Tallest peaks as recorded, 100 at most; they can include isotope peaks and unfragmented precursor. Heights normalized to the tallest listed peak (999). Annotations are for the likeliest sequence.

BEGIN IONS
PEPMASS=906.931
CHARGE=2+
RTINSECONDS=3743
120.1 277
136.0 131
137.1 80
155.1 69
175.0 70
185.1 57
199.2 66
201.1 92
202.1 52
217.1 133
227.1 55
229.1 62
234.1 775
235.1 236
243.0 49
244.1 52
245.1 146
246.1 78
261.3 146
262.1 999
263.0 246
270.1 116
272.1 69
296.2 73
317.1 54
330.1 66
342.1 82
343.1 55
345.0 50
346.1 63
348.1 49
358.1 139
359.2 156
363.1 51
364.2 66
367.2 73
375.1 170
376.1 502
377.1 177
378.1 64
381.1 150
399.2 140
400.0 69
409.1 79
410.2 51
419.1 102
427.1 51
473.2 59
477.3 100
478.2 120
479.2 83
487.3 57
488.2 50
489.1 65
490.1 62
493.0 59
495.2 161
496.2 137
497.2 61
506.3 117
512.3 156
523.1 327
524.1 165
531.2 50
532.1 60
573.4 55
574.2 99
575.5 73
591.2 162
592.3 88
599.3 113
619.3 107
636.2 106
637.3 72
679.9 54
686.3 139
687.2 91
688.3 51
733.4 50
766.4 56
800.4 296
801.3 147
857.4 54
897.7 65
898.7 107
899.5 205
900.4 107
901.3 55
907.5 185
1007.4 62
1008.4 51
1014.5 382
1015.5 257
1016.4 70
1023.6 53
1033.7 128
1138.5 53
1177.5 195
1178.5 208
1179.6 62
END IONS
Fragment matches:
m/z 155.1: y1 +K(+8)
m/z 270.1: y2 +D
m/z 399.2: y3 +E
m/z 512.3: y4 +I
m/z 599.3: y5 +S
m/z 686.3: y6 +S
m/z 800.4: y7 +N
m/z 899.5: y8 +V
m/z 1014.5: y9 +D
m/z 1177.5: y10 +Y
m/z 262.1: b2 +NF
m/z 376.1: b3 +N
m/z 523.1: b4 +F
m/z 636.2: b5 +L
m/z 244.1: b2-H2O
m/z 245.1: b2-NH3
m/z 358.1: b3-H2O
m/z 359.2: b3-NH3
m/z 506.3: b4-NH3
m/z 619.3: b5-NH3
m/z 234.1: a2
m/z 348.1: a3
m/z 495.2: a4
m/z 120.1: immonium F
m/z 136.0: immonium Y
m/z 377.1: b3 isotope
m/z 801.3: y7 isotope
m/z 900.4: y8 isotope
m/z 1015.5: y9 isotope
Suggested sequence: NFNFLYDVNSSIEDK(+8) (99%)
Calculated mass: 1811.8457 Da; Matched intensity: 52%; Bond coverage: 13 of 14; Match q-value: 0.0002; Protein match: C-1-tetrahydrofolate synthase, mitochondrial (MIS1, P09440); Residues: 852-866; Precursor neutral mass: 1811.847 Da; Residues the ladder does not order: N1-F2

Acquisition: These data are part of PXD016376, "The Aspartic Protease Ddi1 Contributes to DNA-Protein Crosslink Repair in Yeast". Source organism: Saccharomyces cerevisiae. Sample details: material: chromatin fraction. Proteolysis: trypsin. Acquisition: HCD on Orbitrap Fusion. Fragment tolerance: 0.5 m/z.